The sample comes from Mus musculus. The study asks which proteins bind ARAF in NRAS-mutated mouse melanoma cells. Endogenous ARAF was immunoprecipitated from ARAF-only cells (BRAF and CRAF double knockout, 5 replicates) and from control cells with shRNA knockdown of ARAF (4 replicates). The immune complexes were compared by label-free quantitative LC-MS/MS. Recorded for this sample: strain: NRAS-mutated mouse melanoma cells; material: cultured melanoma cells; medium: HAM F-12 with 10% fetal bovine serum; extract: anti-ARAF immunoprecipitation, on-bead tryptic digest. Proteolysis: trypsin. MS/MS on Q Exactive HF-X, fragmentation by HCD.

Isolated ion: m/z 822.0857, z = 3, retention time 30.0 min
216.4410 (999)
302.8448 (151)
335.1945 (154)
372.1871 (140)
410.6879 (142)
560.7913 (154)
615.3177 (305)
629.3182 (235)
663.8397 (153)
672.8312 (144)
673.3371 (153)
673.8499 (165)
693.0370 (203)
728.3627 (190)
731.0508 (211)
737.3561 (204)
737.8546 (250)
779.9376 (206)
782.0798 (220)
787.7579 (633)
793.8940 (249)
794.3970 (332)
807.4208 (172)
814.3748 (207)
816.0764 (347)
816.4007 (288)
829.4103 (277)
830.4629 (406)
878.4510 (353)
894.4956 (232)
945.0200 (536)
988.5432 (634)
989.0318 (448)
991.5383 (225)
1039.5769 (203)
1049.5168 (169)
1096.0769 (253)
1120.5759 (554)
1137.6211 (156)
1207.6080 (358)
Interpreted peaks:
ion	m/z
y3	335.1945
internal TQAA	372.1871
b10 2+	560.7913
b11 2+	629.3182
b12-H2O 2+	663.8397
b12 2+	672.8312
b12 2+ isotope	673.3371
b13-H2O 2+	728.3627
b13 2+	737.3561
b13 2+ isotope	737.8546
b14 2+	793.8940
b14 2+ isotope	794.3970
y8	807.4208
precursor-H2O 3+	816.0764
precursor-NH3 3+	816.4007
b15 2+	829.4103
y9	878.4510
y10	991.5383
b9	1049.5168
b10	1120.5759
y12	1207.6080
Shortlist:
1) LEEEHRAALAHSEIATTQAASTK [90%]
Calculated mass: 2463.2354 Da
Precursor error: -0.0 ppm
Matched intensity: 45%
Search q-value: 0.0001
Protein's organism: Mus musculus
Measured neutral mass: 2463.235 Da